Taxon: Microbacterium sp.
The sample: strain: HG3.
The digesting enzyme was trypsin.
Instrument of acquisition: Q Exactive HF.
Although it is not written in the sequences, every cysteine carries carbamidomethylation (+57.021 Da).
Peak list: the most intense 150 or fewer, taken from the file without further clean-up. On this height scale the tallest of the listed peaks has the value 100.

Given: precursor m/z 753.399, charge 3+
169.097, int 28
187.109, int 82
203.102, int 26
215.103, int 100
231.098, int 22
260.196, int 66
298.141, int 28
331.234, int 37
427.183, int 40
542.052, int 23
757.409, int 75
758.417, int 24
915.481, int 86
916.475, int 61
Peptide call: VDTETDKRLTAIGTPEAEALK (good)
Mods: none | Formula: C96H164N26O36 | Matched intensity: 84% | Bonds covered: 5 of 20
Peak assignments:
187.11: a2
203.10: int. TE-CO
215.10: b2
231.10: int. TE
260.20: y2
298.14: b3-H2O
331.23: y3
427.18: b4-H2O
757.41: y7
758.42: y7 isotope
915.48: y9